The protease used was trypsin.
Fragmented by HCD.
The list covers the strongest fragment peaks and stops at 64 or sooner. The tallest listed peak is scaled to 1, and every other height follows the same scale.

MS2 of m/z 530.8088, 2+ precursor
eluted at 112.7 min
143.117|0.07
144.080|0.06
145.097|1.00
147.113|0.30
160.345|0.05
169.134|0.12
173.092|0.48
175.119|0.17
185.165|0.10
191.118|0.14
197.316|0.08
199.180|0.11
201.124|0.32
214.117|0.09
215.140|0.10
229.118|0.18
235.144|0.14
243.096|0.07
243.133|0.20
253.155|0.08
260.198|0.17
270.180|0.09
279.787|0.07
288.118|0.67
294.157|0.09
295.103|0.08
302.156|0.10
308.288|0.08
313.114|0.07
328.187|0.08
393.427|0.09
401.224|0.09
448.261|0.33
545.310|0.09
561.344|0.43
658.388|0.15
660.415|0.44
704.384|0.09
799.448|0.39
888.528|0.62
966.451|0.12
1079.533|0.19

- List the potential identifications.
  1) TADIVLGMIK	secure, 99%

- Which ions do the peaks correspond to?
  145.10 is a2; 147.11 is y1; 173.09 is b2; 201.12 is internal DI-CO; 229.12 is internal DI; 260.20 is y2; 270.18 is internal VLG; 288.12 is b3; 302.16 is internal LGM; 328.19 is internal DIV; 401.22 is internal VLGM; 448.26 is y4; 561.34 is y5; 660.42 is y6; 888.53 is y8

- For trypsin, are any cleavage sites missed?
  None present.

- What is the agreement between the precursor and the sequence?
  Expected m/z 530.8072; deviation +3.0 ppm.

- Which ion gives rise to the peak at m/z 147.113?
  The ion y1 gives the peak at m/z 147.113; it corresponds to the last residue (K), charge 1+.

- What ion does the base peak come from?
  m/z 145.097 is labelled a2, which refers to the first 2 residues (TA), charge 1+, minus CO.